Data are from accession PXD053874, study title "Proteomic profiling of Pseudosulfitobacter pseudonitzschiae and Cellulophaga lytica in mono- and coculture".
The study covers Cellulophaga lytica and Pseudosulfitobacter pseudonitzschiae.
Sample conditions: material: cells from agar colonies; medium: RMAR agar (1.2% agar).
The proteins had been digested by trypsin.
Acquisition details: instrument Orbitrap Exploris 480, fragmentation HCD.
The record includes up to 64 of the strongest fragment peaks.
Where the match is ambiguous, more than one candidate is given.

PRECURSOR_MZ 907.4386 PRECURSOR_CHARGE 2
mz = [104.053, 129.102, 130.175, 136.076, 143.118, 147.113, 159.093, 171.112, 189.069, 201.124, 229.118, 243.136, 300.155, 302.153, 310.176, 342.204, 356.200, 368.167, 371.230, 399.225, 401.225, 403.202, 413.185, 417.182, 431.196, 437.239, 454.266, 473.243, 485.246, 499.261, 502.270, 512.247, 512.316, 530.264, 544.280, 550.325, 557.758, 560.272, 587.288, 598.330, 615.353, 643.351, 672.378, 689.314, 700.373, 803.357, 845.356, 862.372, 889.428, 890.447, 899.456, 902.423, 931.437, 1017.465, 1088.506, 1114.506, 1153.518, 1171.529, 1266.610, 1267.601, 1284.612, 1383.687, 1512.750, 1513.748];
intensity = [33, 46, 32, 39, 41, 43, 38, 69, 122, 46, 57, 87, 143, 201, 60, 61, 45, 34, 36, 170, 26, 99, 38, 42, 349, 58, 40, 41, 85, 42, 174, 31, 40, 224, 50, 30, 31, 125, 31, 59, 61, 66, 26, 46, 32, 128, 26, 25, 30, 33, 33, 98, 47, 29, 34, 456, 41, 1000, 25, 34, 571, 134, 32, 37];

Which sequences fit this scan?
{"MGLEVLGPDVNESYYK": "99%"}

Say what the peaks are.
{"104.053": "imm M", "129.102": "y1-H2O", "136.076": "imm Y", "143.118": "int GL-CO", "147.113": "y1", "171.112": "int GL", "189.069": "b2", "201.124": "int EV-CO", "229.118": "int EV", "243.136": "int LE", "300.155": "int GLE", "302.153": "b3", "310.176": "y2", "342.204": "int LEV", "399.225": "int GLEV", "403.202": "a4", "413.185": "b4-H2O", "431.196": "b4", "473.243": "y3", "502.270": "a5", "530.264": "b5", "557.758": "y9^2", "560.272": "y4", "615.353": "a6", "643.351": "b6", "672.378": "a7", "689.314": "y5", "700.373": "b7", "803.357": "y6", "902.423": "y7", "1114.506": "y9", "1153.518": "y10-H2O", "1171.529": "y10", "1266.610": "y11-H2O", "1284.612": "y11", "1383.687": "y12"}

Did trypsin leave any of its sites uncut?
Count: 0.